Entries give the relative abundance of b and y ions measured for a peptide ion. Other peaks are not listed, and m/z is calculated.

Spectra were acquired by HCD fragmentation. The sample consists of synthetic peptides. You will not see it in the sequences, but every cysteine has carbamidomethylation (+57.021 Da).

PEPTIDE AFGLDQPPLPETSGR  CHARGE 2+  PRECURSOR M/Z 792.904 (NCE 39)
* 175.119 = 17 y1
* 219.113 = 42 b2
* 232.140 = 6 y2
* 276.134 = 62 b3
* 319.172 = 6 y3
* 389.218 = 3 b4
* 420.220 = 28 y4
* 477.256 = 14 y9(2+)
* 504.245 = 4 b5
* 549.263 = 5 y5
* 646.315 = 81 y6
* 759.400 = 9 y7
* 856.452 = 54 y8
* 953.505 = 100 y9
* 1081.564 = 11 y10
* 1196.591 = 10 y11

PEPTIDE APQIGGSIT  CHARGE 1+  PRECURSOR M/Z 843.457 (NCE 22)
* 169.097 = 2 b2
* 297.156 = 19 b3
* 410.240 = 56 b4
* 434.225 = 2 y5
* 467.261 = 25 b5
* 524.283 = 21 b6
* 547.309 = 31 y6
* 611.315 = 45 b7
* 675.367 = 17 y7
* 724.399 = 100 b8
* 772.420 = 13 y8

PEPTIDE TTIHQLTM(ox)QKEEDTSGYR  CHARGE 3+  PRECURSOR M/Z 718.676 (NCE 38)
* 175.119 = 23 y1
* 203.103 = 29 b2
* 395.204 = 12 y3
* 453.246 = 21 b4
* 482.236 = 21 y4
* 542.749 = 4 y9(2+)
* 581.304 = 30 b5
* 583.283 = 71 y5
* 680.296 = 3 y11(2+)
* 694.388 = 15 b6
* 698.310 = 46 y6
* 730.820 = 7 y12(2+)
* 795.436 = 7 b7
* 827.353 = 66 y7
* 851.391 = 2 y14(2+)
* 919.921 = 3 y15(2+)
* 956.396 = 100 y8
* 1084.491 = 34 y9
* 1212.549 = 8 y10

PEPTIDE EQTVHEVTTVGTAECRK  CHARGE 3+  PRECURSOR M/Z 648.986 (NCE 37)
* 147.113 = 3 y1
* 258.108 = 6 b2
* 296.647 = 1 y4(2+)
* 303.214 = 3 y2
* 332.166 = 11 y5(2+)
* 359.156 = 5 b3
* 362.667 = 1 b6(2+)
* 382.690 = 8 y6(2+)
* 411.200 = 17 y7(2+)
* 460.735 = 6 y8(2+)
* 463.245 = 23 y3
* 511.258 = 2 y9(2+)
* 592.287 = 21 y4
* 595.283 = 9 b5
* 663.324 = 28 y5
* 724.326 = 14 b6
* 744.367 = 13 y13(2+)
* 764.372 = 21 y6
* 821.393 = 100 y7
* 823.394 = 17 b7
* 844.425 = 4 y15(2+)
* 920.462 = 19 y8
* 924.442 = 7 b8
* 1021.510 = 12 y9
* 1025.490 = 5 b9
* 1122.557 = 12 y10
* 1221.626 = 9 y11
* 1350.668 = 5 y12

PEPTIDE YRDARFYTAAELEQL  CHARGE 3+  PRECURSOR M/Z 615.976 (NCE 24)
* 132.102 = 12 y1
* 260.160 = 14 y2
* 389.203 = 2 y3
* 435.199 = 2 b3
* 572.780 = 4 b9(2+)
* 608.299 = 11 b10(2+)
* 672.820 = 77 b11(2+)
* 729.362 = 83 b12(2+)
* 793.884 = 100 b13(2+)
* 857.913 = 39 b14(2+)

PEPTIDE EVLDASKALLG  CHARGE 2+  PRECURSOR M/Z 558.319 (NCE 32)
* 189.123 = 38 y2
* 229.118 = 100 b2
* 342.202 = 3 b3
* 501.340 = 11 y5
* 528.266 = 3 b5
* 588.372 = 19 y6
* 659.409 = 30 y7
* 743.393 = 4 b7
* 774.436 = 43 y8
* 814.430 = 21 b8
* 887.520 = 29 y9
* 927.515 = 19 b9

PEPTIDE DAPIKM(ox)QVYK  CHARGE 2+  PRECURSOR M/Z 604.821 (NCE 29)
* 147.113 = 14 y1
* 187.071 = 7 b2
* 284.124 = 8 b3
* 310.176 = 25 y2
* 406.720 = 3 y6(2+)
* 409.245 = 3 y3
* 511.789 = 100 y8(2+)
* 537.303 = 2 y4
* 547.307 = 21 y9(2+)
* 672.339 = 1 b6
* 684.339 = 7 y5
* 800.397 = 4 b7
* 812.433 = 17 y6
* 899.466 = 10 b8
* 925.518 = 7 y7
* 1022.570 = 10 y8